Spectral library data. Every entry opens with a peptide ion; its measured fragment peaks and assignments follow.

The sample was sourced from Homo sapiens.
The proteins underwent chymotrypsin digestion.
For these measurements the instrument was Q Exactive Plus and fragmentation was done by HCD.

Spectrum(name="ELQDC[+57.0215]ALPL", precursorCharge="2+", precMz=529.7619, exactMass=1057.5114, mz=[101.0711, 102.0555, 110.0713, 120.0808, 129.0659, 129.1021, 132.1020, 133.0426, 133.0608, 133.0856, 136.0754, 159.0914, 166.0857, 171.1486, 173.0800, 182.0812, 183.1488, 185.1285, 188.0702, 197.1279, 201.1228, 205.0969, 210.0255, 211.1440, 215.1389, 225.1228, 229.1542, 232.0745, 242.1496, 243.1330, 244.0923, 256.0923, 276.0642, 282.1443, 300.1535, 314.1704, 342.2376, 345.1572, 347.1009, 353.1808, 357.1766, 361.1170, 367.1241, 371.1914, 383.1922, 387.0970, 404.1229, 458.1323, 460.1831, 468.2056, 474.1980, 475.1571, 476.1451, 480.8971, 481.2309, 485.2332, 486.2188, 508.5895, 537.2264, 589.2230, 608.2639, 626.2775, 699.2720, 717.2829], intensity=[38, 13, 43, 139, 13, 92, 31, 15, 16, 18, 49, 30, 37, 17, 13, 18, 41, 17, 57, 29, 19, 29, 33, 17, 50, 22, 999, 21, 22, 33, 38, 44, 22, 22, 19, 17, 14, 28, 68, 43, 22, 14, 24, 13, 14, 35, 14, 34, 32, 48, 21, 23, 22, 14, 19, 19, 16, 13, 37, 32, 17, 22, 20, 39], assignment=["immonium Q", "a1", "", "", "", "", "y1", "immonium C(cam)", "", "", "", "", "", "", "", "", "", "AL internal", "", "", "", "", "", "y2-H2O", "a2", "b2-H2O", "y2", "C[+57.0215]A internal", "LQ internal", "b2", "QD internal", "", "DC[+57.0215] internal", "", "", "", "y3", "C[+57.0215]AL internal", "DC[+57.0215]A internal", "b3-H2O", "LQD internal", "", "", "b3", "", "", "QDC[+57.0215] internal", "", "DC[+57.0215]AL internal", "b4-H2O", "", "QDC[+57.0215]A internal", "", "", "", "", "b4", "", "", "", "", "", "b6-H2O", "b6"])
Confidence: confident